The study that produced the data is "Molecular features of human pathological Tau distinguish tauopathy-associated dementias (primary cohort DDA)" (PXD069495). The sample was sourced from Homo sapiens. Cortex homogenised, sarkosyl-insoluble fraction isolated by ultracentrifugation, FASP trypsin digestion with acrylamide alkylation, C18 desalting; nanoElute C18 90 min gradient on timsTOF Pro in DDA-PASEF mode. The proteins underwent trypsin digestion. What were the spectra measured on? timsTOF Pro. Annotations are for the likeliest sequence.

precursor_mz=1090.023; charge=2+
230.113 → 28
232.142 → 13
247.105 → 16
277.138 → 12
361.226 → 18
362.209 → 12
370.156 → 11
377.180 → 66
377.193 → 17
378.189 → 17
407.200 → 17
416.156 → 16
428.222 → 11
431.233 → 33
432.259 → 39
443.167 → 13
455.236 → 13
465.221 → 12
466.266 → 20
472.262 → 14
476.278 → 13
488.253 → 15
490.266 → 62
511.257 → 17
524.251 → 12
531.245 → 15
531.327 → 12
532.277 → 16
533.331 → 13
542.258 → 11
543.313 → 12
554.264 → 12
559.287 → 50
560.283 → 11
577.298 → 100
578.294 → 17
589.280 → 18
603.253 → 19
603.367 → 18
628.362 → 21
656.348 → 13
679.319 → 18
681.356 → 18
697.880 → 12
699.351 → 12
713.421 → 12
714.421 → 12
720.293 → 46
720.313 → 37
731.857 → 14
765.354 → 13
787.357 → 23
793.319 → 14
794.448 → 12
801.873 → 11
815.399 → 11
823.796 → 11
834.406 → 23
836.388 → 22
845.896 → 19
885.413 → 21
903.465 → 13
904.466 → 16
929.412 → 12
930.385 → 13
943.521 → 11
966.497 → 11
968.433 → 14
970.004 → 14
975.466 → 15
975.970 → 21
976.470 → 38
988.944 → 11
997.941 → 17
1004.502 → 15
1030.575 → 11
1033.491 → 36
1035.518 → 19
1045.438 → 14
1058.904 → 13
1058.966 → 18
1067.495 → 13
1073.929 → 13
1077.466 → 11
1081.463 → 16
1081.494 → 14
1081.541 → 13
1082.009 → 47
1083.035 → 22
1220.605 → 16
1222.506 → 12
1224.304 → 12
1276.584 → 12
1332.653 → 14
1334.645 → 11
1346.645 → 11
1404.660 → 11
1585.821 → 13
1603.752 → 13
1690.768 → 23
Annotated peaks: nothing assigned
Suggested sequence: no peptide assigned
Measured neutral mass: 2178.031 Da